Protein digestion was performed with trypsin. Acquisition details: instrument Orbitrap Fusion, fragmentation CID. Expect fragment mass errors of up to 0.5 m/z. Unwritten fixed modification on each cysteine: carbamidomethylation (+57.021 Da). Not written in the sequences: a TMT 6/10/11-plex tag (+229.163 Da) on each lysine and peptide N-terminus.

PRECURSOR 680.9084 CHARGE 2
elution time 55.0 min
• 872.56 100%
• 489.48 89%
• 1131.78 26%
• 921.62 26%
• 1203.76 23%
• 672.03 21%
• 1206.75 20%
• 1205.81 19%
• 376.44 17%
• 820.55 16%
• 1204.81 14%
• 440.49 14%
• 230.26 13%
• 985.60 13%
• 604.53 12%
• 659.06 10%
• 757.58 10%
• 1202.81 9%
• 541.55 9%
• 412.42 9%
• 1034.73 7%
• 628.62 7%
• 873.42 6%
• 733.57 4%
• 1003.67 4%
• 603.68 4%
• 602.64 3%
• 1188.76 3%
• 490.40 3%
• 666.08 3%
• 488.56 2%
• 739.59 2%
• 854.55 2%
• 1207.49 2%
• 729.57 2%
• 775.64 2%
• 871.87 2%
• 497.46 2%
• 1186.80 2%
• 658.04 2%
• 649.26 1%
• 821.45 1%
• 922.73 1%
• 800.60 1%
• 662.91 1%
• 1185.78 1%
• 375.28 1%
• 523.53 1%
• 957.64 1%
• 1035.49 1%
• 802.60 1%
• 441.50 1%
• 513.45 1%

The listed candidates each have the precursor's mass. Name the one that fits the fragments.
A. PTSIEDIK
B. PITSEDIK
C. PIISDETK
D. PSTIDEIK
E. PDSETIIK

(B)

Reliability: 0.99
Peak labels: y1 (376.44), a2 (412.42), b2 (440.49), b2 M+1 (441.50), y2 (489.48), y2 M+1 (490.40), b3 (541.55), y3 (604.53), b4 (628.62), parent-H2O++ (672.03), y4 (733.57), b5-H2O (739.59), b5 (757.58), y5 (820.55), y5 M+1 (821.45), b6-H2O (854.55), b6 (872.56), b6 M+1 (873.42), y6 (921.62), y6 M+1 (922.73), b7 (985.60), y7 (1034.73)